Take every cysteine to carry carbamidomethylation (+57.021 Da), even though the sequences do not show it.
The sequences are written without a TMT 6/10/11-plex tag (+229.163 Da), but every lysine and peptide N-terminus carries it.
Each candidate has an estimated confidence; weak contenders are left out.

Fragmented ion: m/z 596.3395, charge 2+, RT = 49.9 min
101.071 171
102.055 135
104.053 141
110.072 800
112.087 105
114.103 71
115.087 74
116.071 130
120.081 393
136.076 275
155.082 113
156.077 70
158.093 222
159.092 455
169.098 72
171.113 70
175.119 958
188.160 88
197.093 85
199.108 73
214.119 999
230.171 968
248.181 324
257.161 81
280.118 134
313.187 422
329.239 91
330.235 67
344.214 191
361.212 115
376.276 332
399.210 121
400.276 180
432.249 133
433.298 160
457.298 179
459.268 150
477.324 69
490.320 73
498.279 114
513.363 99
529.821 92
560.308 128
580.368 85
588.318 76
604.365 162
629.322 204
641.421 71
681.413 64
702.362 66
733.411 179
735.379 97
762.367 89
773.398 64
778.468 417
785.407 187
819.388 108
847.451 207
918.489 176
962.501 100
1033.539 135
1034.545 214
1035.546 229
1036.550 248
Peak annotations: 102.055 = immonium E, 112.087 = immonium R-NH3, 120.081 = immonium F, 158.093 = y1-NH3, 175.119 = y1, 230.171 = intact tag, 257.161 = y2-NH3, 344.214 = b1, 457.298 = b2, 459.268 = y4, 604.365 = b3, 733.411 = b4, 735.379 = y6, 847.451 = b5, 918.489 = b6
Candidate: NLFENAVR
Estimated confidence: very high
Chemical formula: C50[13C]4H87N14[15N]O15; Theoretical neutral mass: 1190.6611 Da; Error: +2.8 ppm; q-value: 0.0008; Organism: Oreochromis niloticus; Neutral mass: 1190.664 Da

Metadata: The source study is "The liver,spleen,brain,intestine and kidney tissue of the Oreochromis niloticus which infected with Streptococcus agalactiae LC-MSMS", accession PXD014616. The material is from Oreochromis niloticus niloticus. The sample: fraction: 5. Digestion was done with trypsin. MS/MS on Q Exactive, fragmentation by HCD.